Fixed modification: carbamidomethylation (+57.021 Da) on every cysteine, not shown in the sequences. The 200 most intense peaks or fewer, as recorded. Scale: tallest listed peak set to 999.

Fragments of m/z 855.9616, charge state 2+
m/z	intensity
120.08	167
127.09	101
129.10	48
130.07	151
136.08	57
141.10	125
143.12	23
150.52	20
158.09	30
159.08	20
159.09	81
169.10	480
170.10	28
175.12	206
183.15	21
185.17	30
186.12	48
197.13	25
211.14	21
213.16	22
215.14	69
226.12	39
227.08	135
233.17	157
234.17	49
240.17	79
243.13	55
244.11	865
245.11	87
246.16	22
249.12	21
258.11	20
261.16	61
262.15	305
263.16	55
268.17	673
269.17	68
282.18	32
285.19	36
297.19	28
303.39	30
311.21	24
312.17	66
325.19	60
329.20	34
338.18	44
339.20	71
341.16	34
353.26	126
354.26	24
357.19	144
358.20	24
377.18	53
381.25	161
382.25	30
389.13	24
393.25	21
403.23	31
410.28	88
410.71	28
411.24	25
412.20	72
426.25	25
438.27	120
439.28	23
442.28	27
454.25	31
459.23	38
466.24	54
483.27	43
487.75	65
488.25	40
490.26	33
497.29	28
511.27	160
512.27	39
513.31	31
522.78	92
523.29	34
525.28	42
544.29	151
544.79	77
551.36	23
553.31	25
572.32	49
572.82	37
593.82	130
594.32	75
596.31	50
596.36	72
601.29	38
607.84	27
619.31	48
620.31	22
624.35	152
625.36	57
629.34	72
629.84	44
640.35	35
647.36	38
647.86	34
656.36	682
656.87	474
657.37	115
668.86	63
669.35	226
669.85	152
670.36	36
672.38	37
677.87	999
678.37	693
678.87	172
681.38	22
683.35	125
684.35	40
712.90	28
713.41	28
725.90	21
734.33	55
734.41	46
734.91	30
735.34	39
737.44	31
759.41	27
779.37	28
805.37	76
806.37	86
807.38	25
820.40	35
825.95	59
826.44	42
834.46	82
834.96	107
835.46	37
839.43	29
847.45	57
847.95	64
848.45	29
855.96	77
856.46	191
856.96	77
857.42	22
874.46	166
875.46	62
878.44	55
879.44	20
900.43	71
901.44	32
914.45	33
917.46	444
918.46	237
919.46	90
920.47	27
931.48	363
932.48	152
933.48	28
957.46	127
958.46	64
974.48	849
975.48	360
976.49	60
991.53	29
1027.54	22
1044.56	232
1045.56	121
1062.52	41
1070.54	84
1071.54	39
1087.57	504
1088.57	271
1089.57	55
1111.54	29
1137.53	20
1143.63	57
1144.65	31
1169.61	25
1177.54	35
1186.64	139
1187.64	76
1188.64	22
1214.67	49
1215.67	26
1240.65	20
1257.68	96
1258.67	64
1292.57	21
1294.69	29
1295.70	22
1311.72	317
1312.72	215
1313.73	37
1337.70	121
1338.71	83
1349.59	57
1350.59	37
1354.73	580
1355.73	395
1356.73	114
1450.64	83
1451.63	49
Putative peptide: WGIPAVLGPHSSK[+43.0058]YR (85%)
Mods: carbamylation on K13
Molecular formula: C79H119N23O20
Precursor error: +4.9 ppm
Matched intensity: 61%
Cleavages seen: 12 of 14
Source protein: Acetyl-CoA decarbonylase/synthase complex subunit alpha (cdhA, A0A2L1C7U5)
Protein's organism: Methanococcus maripaludis
Interpreted peaks:
136.08,immonium Y
141.10,internal PA-CO
158.09,y1-NH3
159.09,immonium W
169.10,internal PA
170.10,internal PA 13C
175.12,y1
183.15,internal IP-CO
185.17,internal VL-CO
211.14,internal IP
213.16,internal VL
244.11,b2
245.11,b2 13C
268.17,internal GIP
269.17,internal GIP 13C
282.18,internal IPA
329.20,a3
338.18,y2
339.20,internal GIPA
357.19,b3
358.20,b3 13C
381.25,internal IPAV
382.25,internal IPAV 13C
426.25,a4
438.27,internal PAVLG
439.28,internal PAVLG 13C
454.25,b4
459.23,y7 2+
487.75,y8 2+
488.25,y8 2+ 13C
497.29,a5
525.28,b5
544.29,y9 2+
544.79,y9 2+ 13C
593.82,y10 2+
594.32,y10 2+ 13C
596.31,y4
596.36,a6
624.35,b6
625.36,b6 13C
629.34,y11 2+
629.84,y11 2+ 13C
668.86,y12-H2O 2+
669.35,y12-NH3 2+
669.85,y12-NH3 2+ 13C
670.36,y12-NH3 2+ 13C2
677.87,y12 2+
678.37,y12 2+ 13C
678.87,y12 2+ 13C2
683.35,y5
684.35,y5 13C
725.90,y13-NH3 2+
734.41,y13 2+
734.91,y13 2+ 13C
737.44,b7
820.40,y6
847.45,p-NH3 2+
847.95,p-NH3 2+ 13C
848.45,p-NH3 2+ 13C2
855.96,p 2+
900.43,y7-NH3
901.44,y7-NH3 13C
917.46,y7
918.46,y7 13C
919.46,y7 13C2
920.47,y7 13C3
957.46,y8-NH3
958.46,y8-NH3 13C
974.48,y8
975.48,y8 13C
976.49,y8 13C2
1070.54,y9-NH3
1071.54,y9-NH3 13C
1087.57,y9
1088.57,y9 13C
1089.57,y9 13C2
1169.61,y10-NH3
1186.64,y10
1187.64,y10 13C
1188.64,y10 13C2
1240.65,y11-NH3
1257.68,y11
1258.67,y11 13C
1337.70,y12-NH3
1338.71,y12-NH3 13C
1354.73,y12
1355.73,y12 13C
1356.73,y12 13C2

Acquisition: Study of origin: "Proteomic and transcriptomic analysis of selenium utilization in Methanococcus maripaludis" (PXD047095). The sample is from Methanococcus maripaludis. Experimental condition: strain: JJ (DSM 2067); genome: CP026606; material: cells; medium: McSe medium. The peptides result from digestion with trypsin. MS2 spectra: HCD, acquired on Q Exactive.